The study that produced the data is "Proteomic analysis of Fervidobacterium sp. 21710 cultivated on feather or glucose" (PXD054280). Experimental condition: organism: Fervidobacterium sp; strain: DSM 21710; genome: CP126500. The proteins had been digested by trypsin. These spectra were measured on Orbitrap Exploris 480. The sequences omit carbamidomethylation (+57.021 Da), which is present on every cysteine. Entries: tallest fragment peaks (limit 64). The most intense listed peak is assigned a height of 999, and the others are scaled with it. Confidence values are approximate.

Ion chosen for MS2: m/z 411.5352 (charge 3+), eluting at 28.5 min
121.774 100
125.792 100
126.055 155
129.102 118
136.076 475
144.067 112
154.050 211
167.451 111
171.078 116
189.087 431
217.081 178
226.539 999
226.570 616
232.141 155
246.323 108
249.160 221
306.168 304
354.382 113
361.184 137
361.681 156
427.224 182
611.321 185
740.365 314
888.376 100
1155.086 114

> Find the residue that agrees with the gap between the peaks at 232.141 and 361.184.
A residue mass of 129.043, that of glutamate (E), matches the observed gap of 129.043.

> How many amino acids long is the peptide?
A total of 10 residues.

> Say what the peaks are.
y2 = 232.141 | y3 = 361.184 | y5 = 611.321 | y5++ = 306.168 | y6 = 740.365 | y7++ = 427.224 | b2 = 217.081 | y6-H2O++ = 361.681 | a2 = 189.087 | immonium Y = 136.076

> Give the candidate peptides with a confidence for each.
SEYIEHIEGR
Confidence: 99%

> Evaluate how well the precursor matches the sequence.
With a calculated m/z of 411.5350, the error comes to +0.4 ppm.

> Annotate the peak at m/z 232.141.
The m/z 232.141 peak is y2, meaning the last 2 residues (GR), charge 1+.